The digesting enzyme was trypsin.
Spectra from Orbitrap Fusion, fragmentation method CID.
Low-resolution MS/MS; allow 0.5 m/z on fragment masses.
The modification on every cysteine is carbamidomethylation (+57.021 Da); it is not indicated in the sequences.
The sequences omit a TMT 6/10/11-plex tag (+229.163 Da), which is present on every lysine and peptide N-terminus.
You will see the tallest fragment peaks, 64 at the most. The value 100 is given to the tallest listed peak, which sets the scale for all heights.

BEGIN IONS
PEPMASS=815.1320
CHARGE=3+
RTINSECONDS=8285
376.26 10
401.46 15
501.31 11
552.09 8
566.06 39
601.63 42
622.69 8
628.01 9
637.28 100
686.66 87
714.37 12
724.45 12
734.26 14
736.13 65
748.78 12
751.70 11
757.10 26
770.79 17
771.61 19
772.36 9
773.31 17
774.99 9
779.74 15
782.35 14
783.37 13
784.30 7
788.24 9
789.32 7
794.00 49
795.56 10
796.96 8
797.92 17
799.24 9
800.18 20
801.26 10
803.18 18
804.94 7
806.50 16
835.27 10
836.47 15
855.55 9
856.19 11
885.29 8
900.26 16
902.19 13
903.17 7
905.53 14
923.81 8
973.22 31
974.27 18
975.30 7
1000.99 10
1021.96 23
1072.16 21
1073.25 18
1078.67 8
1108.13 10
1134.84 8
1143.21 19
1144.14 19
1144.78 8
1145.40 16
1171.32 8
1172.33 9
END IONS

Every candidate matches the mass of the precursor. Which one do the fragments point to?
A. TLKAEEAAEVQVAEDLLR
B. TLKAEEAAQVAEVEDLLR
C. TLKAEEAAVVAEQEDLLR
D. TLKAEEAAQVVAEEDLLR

Answer: C
b and y ions matched: 12 for A, 12 for B, 20 for C and 14 for D.

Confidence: very high
Explained peaks:
902.19,y7+
973.22,y8+ +A
1072.16,y9+ +V
1171.32,y10+ +V
501.31,b5++
566.06,b6++ +E
601.63,b7++ +A
637.28,b8++ +A
686.66,b9++ +V
736.13,b10++ +V
771.61,b11++ +A
900.26,b13++ +EQ
1021.96,b15++ +ED
1078.67,b16++ +L
1134.84,b17++ +L
885.29,y7-NH3+
773.31,y6+ or a3+
903.17,y7+ isotope
974.27,y8+ isotope
1073.25,y9+ isotope